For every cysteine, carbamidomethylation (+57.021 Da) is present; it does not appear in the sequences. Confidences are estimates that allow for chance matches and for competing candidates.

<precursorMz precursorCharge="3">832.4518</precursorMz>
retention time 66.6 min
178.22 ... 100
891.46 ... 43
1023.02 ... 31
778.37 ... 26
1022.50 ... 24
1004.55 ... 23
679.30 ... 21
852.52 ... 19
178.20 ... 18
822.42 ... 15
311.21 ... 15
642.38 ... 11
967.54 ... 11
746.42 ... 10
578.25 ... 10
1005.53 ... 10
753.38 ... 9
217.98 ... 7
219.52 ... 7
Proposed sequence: KITGIEPLPGENK[GG]ILVTSNDSR (confidence 90%)
PTMs: a diglycine remnant of ubiquitin on K13 | Chemical formula: C107H183N31O37 | Monoisotopic mass: 2494.3391 Da | Intensity explained: 44% | Cleavages seen: 7 of 21 | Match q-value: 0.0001 | Source protein: WD repeat-containing protein 44 (WDR44, Q5JSH3) | Residues: 744-765 | Protein's organism: Homo sapiens | Measured neutral mass: 2494.334 Da | Residues whose order the peaks leave open: K1-E6, P7-L8, P9-K13, S18-R22
Fragment annotation:
578.25 y5+
679.30 y6+
778.37 y7+
891.46 y8+
1004.55 y9+
822.42 y14++
642.38 b6+
852.52 b8+
746.42 b13++

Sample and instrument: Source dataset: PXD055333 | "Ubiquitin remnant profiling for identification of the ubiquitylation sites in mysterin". Sample origin: Homo sapiens. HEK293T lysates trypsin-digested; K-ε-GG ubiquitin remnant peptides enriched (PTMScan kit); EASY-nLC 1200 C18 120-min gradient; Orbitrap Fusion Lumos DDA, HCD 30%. Conditions of this sample: strain: HEK293T; material: cells; genotype: mysterin RING finger mutant (H4014N) overexpression; extract: K-ε-GG ubiquitin remnant peptide enrichment. Protease used: trypsin. How were the spectra acquired? On Orbitrap Fusion Lumos, using HCD.